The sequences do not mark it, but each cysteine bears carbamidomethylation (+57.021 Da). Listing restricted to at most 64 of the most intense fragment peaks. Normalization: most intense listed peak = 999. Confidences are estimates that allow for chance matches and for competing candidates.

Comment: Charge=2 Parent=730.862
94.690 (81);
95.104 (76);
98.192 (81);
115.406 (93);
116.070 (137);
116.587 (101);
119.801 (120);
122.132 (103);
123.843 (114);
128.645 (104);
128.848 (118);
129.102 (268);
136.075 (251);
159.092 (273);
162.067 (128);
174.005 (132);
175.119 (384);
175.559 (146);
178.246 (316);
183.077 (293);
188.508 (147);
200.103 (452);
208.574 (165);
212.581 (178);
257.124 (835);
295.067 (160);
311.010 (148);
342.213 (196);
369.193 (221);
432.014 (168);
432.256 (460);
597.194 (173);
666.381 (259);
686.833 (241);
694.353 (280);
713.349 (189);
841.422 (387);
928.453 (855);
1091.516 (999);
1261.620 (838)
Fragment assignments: 175.119 = y1 +R, 432.256 = y3 +KE, 694.353 = y5 +FD, 841.422 = y6 +F, 928.453 = y7 +S, 1091.516 = y8 +Y, 1261.620 = y10 +GL, 200.103 = b2 +AQ, 257.124 = b3 +G, 686.833 = y11-NH3++, 183.077 = b2-NH3, 136.075 = Imm-Y
Sequences that fit: {"AQGLYSFFDKER": "99%"}
Modified residues: none
Elemental formula: C67H97N17O20
Share of listed intensity explained: 59%
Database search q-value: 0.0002
Source protein: D-alanine--D-alanine ligase (ddl, A0A2M8TVZ4)
Taxon: Prevotella intermedia
Termini: one end was not made by the enzyme
Order not shown by the fragments: A1-Q2, F8-D9, K10-E11

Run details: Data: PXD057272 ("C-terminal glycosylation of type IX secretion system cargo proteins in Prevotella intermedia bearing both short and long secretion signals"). Sample origin: Prevotella intermedia ATCC 25611 = DSM 20706. Digestion protease: trypsin. These spectra were measured on Orbitrap Fusion Lumos.